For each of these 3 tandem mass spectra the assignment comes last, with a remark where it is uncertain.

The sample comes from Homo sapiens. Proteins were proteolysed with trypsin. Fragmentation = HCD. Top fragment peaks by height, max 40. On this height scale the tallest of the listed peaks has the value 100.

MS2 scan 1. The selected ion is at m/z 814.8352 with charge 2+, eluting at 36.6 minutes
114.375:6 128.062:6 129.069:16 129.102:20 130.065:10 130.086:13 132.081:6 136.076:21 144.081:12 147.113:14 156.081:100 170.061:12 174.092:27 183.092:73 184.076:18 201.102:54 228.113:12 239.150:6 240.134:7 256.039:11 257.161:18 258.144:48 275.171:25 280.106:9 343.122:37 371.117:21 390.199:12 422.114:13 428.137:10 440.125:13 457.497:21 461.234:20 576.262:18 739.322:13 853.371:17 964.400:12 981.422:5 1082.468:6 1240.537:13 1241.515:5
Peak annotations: 147.113 y1 | 275.171 y2 | 390.199 y3 | 461.234 y4 | 576.262 y5 | 739.322 y6 | 853.371 y7 | 981.422 y8 | 1082.468 y9 | 1240.537 y11 | 129.102 y1-H2O | 130.086 y1-NH3 | 257.161 y2-H2O | 258.144 y2-NH3 | 964.400 y8-NH3 | 371.117 b2-H2O | 428.137 b3-H2O | 201.102 a1 | 136.076 imm(Y)
Candidate peptides:
1. (ac)-WC(cam)GTTQNYDADQK - 99%
Measured neutral mass: 1627.656 Da

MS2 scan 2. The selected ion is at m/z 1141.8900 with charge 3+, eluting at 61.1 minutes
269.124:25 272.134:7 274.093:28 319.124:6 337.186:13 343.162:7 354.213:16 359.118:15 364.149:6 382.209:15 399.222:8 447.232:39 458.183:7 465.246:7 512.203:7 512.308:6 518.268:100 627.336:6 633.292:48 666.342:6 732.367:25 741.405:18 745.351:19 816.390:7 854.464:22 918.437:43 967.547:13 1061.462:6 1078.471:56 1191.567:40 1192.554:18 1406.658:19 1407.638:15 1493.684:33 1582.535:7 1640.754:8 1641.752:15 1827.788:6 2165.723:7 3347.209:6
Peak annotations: 447.232 y4 | 518.268 y5 | 633.292 y6 | 732.367 y7 | 918.437 y8 | 1078.471 y9 | 1191.567 y10 | 1406.658 y12 | 1493.684 y13 | 1640.754 y14 | 854.464 b8 | 967.547 b9 | 272.134 y2-NH3 | 1061.462 y9-NH3 | 666.342 b6-H2O | 343.162 VQD internal | 359.118 QDD internal | 364.149 TFD internal | 399.222 DLGL internal | 1641.752 y14 M+1
Candidate peptides:
1. ILVQDDLGLPN(deam)GLTFDAFSSQLC(cam)WVDAGTNR - 90%
Measured neutral mass: 3422.648 Da

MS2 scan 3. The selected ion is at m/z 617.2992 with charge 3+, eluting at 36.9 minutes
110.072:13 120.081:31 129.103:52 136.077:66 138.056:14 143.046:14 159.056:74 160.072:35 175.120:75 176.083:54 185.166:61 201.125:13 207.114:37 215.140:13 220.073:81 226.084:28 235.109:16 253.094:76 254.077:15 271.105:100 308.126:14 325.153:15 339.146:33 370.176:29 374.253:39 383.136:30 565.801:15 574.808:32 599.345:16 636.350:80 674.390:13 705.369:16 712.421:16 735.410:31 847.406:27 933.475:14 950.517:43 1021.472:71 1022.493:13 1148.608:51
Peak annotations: 175.120 y1 | 374.253 y3 | 636.350 y5 | 735.410 y6 | 950.517 y8 | 1148.608 y10 | 574.808 y10++ | 933.475 y8-NH3 | 565.801 y10-H2O++ | 120.081 imm(F)
Candidate peptides:
1. (carb)-NQVAMN(deam)PTNTVFDAKR - 55%
2. (carb)-NQ(deam)VAMNPTNTVFDAKR - 20%
3. (carb)-N(deam)QVAMNPTNTVFDAKR - 10%
4. another sequence or form - 15%
The site of the modification is ambiguous.
Measured neutral mass: 1848.876 Da